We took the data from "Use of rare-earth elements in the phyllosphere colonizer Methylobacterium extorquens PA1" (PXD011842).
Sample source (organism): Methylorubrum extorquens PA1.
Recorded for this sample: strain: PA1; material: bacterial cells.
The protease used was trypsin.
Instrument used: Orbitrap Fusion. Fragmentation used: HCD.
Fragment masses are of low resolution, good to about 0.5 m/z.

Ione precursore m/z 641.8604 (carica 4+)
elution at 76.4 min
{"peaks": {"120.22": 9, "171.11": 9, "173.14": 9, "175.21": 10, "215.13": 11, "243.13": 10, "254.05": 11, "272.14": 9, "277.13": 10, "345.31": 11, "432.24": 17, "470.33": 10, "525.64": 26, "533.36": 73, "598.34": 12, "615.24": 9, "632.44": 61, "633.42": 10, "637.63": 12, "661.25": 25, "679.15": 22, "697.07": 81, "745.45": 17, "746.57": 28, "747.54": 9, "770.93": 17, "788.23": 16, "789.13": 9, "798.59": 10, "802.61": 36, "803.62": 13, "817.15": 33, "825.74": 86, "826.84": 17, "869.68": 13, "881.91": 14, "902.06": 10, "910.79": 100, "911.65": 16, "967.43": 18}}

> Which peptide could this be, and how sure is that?
SSSTHDALGRPLVAVTGLGIVTSLGR, almost certain, 99%

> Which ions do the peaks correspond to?
y1 = 175.21 | y2-NH3 = 215.13 | y3 = 345.31 | y4 = 432.24 | y5 = 533.36 | b6 = 615.24 | y6 = 632.44 | y6+i = 633.42 | p-H2O^4 = 637.63 | b13^2 = 661.25 | b14^2 = 697.07 | y7 = 745.45 | b15^2 = 746.57 | y8 = 802.61 | y8+i = 803.62 | b17^2 = 825.74 | b18^2 = 881.91 | b19^2 = 910.79

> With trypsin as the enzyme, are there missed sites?
Zero missed sites.